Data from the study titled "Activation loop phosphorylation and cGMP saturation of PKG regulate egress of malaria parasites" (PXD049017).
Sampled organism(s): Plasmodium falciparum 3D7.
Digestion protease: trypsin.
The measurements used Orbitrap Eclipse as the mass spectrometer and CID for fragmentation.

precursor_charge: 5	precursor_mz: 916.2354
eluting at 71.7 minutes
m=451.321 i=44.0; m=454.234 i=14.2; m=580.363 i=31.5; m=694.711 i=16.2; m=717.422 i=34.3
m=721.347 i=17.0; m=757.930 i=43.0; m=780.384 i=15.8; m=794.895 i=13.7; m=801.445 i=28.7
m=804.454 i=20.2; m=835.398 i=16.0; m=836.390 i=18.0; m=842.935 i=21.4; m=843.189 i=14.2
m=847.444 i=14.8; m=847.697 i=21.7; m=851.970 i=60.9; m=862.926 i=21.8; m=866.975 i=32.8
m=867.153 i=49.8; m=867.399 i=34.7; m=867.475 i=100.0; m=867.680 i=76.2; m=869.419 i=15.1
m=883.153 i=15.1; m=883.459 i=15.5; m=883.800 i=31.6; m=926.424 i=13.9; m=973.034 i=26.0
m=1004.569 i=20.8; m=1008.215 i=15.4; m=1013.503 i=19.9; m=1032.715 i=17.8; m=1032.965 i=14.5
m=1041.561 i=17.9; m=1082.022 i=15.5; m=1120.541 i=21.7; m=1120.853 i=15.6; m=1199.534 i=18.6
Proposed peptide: [+304.2071]-THSYNVNS[+79.9663]DHLDEQNNNEHELTSPNISVLSSHEK[+304.2071] 0.65; [+304.2071]-THS[+79.9663]YNVNSDHLDEQNNNEHELTSPNISVLSSHEK[+304.2071] 0.15; [+304.2071]-T[+79.9663]HSYNVNSDHLDEQNNNEHELTSPNISVLSSHEK[+304.2071] 0.10
Same sequence; the site is what is uncertain.
From protein: tRNA (adenine(58)-N(1))-methyltransferase non-catalytic subunit TRM6 (PF3D7_0912800, Q8I324) | Residues: 423-456 | Species: Plasmodium falciparum
Interpreted peaks (top candidate): y1 (451.321), b5^2+ (454.234), y2 (580.363), y16^3+ (694.711), y3 (717.422), b10-H3PO4^2+ (721.347), y11^2+ (757.930), y12^2+ (801.445), y4 (804.454), b12-H3PO4^2+ (835.398), y13^2+ (851.970), y15^2+ (973.034), y6 (1004.569), y24^3+ (1013.503), y16^2+ (1041.561), b18-H3PO4^2+ (1199.534)